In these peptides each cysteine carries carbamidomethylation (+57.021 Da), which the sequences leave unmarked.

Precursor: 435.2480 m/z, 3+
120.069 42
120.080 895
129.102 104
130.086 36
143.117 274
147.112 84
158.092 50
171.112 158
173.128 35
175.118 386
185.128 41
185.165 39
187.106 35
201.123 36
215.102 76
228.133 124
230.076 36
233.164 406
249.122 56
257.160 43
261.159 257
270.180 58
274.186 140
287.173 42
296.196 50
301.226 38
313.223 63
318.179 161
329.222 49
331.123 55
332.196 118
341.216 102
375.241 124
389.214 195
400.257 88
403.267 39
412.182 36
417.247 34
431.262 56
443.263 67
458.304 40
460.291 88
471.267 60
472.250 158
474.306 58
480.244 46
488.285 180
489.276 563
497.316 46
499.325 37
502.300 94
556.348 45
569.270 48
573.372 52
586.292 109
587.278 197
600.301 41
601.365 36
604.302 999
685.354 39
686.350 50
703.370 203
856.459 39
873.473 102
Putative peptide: FLAVGLVDNTVR
Assignment confidence: 99%
Modified residues: none
Share of listed intensity explained: 78%
Backbone bonds with an ion: 9 of 11
Measured neutral mass: 1302.722 Da
Order not fixed by the main ion series: F1-L2, N9-T10
Ion assignments:
m/z 120.08: imm(F)
m/z 143.12: int(AV-CO)
m/z 158.09: y1-NH3
m/z 171.11: int(AV)
m/z 173.13: int(TV-CO)
m/z 175.12: y1
m/z 185.13: int(LA)
m/z 187.11: int(VD-CO)
m/z 201.12: int(TV)
m/z 215.10: int(VD)
m/z 228.13: int(AVG)
m/z 230.08: int(DN)
m/z 233.16: a2
m/z 257.16: y2-NH3
m/z 261.16: b2
m/z 270.18: int(VGL)
m/z 274.19: y2
m/z 331.12: int(DNT)
m/z 332.20: b3
m/z 341.22: int(LAVG)
m/z 403.27: a4
m/z 431.26: b4
m/z 460.29: a5
m/z 471.27: y4-H2O
m/z 472.25: y4-NH3
m/z 488.29: b5
m/z 489.28: y4
m/z 573.37: a6
m/z 586.29: y5-H2O
m/z 587.28: y5-NH3
m/z 601.37: b6
m/z 604.30: y5
m/z 685.35: y6-H2O
m/z 686.35: y6-NH3
m/z 703.37: y6
m/z 873.47: y8

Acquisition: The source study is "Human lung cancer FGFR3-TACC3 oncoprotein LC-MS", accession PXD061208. Sample source (organism): Homo sapiens. Proteins were subjected to digestion with trypsin. The fragmentation method was HCD, and the measurements were made on Orbitrap Exploris 480.